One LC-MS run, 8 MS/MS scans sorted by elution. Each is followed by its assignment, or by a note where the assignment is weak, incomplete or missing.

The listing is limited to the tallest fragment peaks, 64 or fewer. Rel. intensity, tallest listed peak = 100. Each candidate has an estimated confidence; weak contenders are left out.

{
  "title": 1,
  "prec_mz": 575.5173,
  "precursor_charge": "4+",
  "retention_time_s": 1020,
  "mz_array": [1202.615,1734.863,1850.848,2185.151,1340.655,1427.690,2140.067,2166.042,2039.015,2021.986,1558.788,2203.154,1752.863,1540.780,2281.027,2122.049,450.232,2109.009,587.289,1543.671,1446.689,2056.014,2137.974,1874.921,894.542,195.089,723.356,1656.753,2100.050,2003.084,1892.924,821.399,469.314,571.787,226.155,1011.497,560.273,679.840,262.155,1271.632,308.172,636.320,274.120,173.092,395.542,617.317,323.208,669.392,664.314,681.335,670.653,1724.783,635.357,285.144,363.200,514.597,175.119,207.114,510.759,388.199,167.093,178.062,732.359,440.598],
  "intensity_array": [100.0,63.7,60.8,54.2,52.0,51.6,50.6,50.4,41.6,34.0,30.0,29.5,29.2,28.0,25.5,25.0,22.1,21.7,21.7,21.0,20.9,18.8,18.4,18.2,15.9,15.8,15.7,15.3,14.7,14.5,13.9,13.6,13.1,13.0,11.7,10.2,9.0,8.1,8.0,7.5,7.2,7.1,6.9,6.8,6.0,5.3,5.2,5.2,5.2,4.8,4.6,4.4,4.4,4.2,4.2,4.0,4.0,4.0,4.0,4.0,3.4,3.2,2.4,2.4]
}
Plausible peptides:
#1 GSFRGHLSSS[+79.9663]PQRPHHSSTR as its M+1 isotope, 85%
Theoretical neutral mass: 2297.0563 Da; Bonds covered: 9 of 19; Residues whose order the peaks leave open: G1-R4, G5-H6, S8-S10, P11-R13, P14-H15, S18-T19
Peaks accounted for: y10 1202.615, y16 1850.848, y14-H3PO4 1558.788, y16-H3PO4 1752.863, y4 450.232, y5 587.289, y13 1543.671, y18-H3PO4 2056.014, y13-H3PO4++ 723.356, y14 1656.753, y7 821.399, y12-H3PO4++ 679.840, y11-H3PO4 1271.632, internal GHL 308.172, y11-H3PO4++ 636.320, b3-H2O 274.120, y5-H2O++ 285.144, y3 363.200, y1 175.119

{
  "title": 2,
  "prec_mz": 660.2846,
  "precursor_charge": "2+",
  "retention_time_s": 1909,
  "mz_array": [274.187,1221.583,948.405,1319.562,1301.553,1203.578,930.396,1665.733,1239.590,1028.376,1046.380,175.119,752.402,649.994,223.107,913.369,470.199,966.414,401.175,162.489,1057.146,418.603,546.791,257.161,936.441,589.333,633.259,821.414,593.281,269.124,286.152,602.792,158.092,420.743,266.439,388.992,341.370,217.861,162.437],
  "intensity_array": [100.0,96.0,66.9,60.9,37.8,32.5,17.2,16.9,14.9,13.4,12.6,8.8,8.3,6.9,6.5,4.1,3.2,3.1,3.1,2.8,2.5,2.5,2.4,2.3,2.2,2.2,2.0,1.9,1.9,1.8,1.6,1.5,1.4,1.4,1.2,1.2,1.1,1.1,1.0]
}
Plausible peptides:
#1 ERDS[+79.9663]YTVDVR, 99%
Theoretical neutral mass: 1318.5555 Da; Bonds covered: 6 of 9; Residues whose order the peaks leave open: E1-R2, T6-D8
Peaks accounted for: y2 274.187, b8-H3PO4 948.405, precursor 1319.562, b8-H2O 1028.376, b8 1046.380, y1 175.119, y6 752.402, b4-H3PO4 470.199, b3 401.175, y2-NH3 257.161, y8-H3PO4 936.441, y5 589.333, b5-H3PO4 633.259, y7-H3PO4 821.414, b2-NH3 269.124, b2 286.152, y1-NH3 158.092

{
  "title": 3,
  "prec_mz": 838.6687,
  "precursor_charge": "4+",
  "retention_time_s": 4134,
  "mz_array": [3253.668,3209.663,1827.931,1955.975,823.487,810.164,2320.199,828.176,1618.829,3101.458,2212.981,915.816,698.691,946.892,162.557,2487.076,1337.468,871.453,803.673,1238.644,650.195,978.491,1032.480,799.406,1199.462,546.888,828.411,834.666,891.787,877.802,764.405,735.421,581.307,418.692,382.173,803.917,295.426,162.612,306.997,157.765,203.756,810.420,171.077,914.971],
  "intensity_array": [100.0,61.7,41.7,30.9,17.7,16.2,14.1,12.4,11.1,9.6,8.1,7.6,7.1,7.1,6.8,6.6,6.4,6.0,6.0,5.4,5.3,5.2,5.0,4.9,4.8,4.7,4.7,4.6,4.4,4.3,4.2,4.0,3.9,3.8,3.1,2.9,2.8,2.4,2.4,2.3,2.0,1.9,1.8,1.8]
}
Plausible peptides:
#1 NS[+79.9663]PTKAPVRN[+0.9840]LHQSGFTLSGPEEAPVRPAGR, 45%
#2 NS[+79.9663]PTKAPVRNLHQSGFTLSGPEEAPVRPAGR as its M+1 isotope, 5%
The 1 Da shift has two readings: isotope or deamidation.
Peaks accounted for (top candidate): y18 1827.931, y19 1955.975, y8 823.487, y19++ 978.491, y25+++ 891.787, y7-NH3 735.421, b6-H3PO4 581.307, b4-H3PO4 382.173

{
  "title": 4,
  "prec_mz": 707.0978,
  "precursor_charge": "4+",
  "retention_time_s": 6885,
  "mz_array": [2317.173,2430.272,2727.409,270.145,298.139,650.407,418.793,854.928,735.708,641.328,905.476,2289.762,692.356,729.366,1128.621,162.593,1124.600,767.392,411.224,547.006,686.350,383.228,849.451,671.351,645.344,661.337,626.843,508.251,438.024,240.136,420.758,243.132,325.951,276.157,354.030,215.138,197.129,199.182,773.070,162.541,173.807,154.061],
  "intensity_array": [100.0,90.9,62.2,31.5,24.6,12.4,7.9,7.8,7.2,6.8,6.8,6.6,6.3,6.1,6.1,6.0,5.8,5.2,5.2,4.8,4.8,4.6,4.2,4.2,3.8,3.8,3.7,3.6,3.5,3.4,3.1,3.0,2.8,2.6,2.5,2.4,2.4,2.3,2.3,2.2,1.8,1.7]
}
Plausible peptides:
#1 DS[+79.9663]LILEHQWELEKLEQLHEVEK, 90%
Theoretical neutral mass: 2824.3684 Da; Bonds covered: 8 of 21; Residues whose order the peaks leave open: D1-L3, L5-E6, H7-Q8, W9-E12, L14-L17, H18-V20, E21-K22
Peaks accounted for: y18 2317.173, y19 2430.272, b3-H3PO4 298.139, y5 641.328, y14++ 905.476, y16+++ 692.356, y9 1124.600, b4-H3PO4 411.224, y10++ 626.843, internal LEHQ 508.251, y2 276.157, y18+++ 773.070

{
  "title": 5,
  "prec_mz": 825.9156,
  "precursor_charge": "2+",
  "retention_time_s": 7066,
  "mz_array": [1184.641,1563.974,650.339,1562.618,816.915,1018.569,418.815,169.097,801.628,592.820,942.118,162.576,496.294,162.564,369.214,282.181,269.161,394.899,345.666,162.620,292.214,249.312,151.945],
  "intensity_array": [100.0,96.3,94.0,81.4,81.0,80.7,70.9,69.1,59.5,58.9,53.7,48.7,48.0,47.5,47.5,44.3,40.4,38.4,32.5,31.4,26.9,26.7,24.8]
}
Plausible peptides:
#1 PALSPS[+79.9663]PTPQINVHL, 90%
Theoretical neutral mass: 1649.8178 Da; Bonds covered: 5 of 14; Residues whose order the peaks leave open: P1-A2, P5-S6, P7-V13, H14-L15
Peaks accounted for: y11-H3PO4 1184.641, precursor-H2O++ 816.915, y9 1018.569, b2 169.097, y11-H3PO4++ 592.820, b4 369.214, b3 282.181, y2 269.161

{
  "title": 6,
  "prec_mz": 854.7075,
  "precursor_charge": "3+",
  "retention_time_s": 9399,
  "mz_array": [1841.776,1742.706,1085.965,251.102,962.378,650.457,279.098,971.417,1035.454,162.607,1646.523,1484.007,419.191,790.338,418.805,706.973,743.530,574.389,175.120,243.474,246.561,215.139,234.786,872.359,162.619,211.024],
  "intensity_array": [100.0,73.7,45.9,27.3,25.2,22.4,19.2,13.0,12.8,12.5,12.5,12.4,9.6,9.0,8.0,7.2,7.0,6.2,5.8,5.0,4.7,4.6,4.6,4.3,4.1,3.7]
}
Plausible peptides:
#1 DYITEVVGC[+57.0215]SMPLIGDQQDEDR and a sodium ion in place of a proton (+21.982 Da), position not fixed by the fragments, 40%
Peaks accounted for: y16 1841.776, y15 1742.706, y19++ 1085.965, a2 251.102, b2 279.098, y18++ 1035.454, y3 419.191, y6 790.338, y1 175.120, internal IT 215.139

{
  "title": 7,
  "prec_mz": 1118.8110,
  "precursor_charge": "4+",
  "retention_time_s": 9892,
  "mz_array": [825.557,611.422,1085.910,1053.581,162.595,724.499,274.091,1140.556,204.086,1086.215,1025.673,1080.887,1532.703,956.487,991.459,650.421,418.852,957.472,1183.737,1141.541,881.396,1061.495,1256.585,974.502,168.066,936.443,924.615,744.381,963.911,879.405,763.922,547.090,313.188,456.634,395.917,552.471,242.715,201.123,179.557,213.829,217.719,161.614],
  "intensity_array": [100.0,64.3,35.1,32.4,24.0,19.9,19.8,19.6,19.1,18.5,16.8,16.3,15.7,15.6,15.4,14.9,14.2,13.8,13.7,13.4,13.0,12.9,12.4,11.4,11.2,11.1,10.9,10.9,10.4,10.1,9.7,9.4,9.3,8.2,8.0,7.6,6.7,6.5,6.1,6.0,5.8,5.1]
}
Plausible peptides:
#1 LKDVAGETYYPLLEDEQSS[+79.9663]LPQSNSSNELSATVTLPLIIR as its M+1 isotope, 15%
#2 LKDVAGETYYPLLEDEQS[+79.9663]SLPQSNSSNELSATVTLPLIIR as its M+1 isotope, 10%
#3 LKDVAGETYYPLLEDEQSSLPQSNSS[+79.9663]NELSATVTLPLIIR as its M+1 isotope, 10%
#4 LKDVAGETYYPLLEDEQSSLPQSNS[+79.9663]SNELSATVTLPLIIR as its M+1 isotope, 10%
These differ only in where the modification sits.
Peaks accounted for (top candidate): y7 825.557, y5 611.422, y6 724.499, b10 1140.556, y9 1025.673, y11 1183.737, y8 924.615

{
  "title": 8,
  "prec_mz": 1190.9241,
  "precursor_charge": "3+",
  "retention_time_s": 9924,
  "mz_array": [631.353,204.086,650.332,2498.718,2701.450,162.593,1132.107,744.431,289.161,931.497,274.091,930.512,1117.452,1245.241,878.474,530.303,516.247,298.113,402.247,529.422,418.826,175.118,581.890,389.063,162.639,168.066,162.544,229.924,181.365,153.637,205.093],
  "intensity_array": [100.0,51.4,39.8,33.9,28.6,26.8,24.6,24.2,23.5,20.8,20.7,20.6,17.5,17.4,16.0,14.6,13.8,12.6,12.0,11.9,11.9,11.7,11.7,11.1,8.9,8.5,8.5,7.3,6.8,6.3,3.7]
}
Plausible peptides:
#1 NNSLSPNNPLLNLVNSGLYEEDNQWITQINR as its M+1 isotope, 70%
Peaks accounted for: y5 631.353, y6 744.431, y2 289.161, y7 930.512, y4 530.303, b5 516.247, b3-H2O 298.113, y3 402.247, y1 175.118

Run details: Species of origin: Carassius carassius. Recorded for this sample: material: brain; extract: phosphopeptides (TiO2 enrichment). Protease: trypsin. The data come from Q Exactive.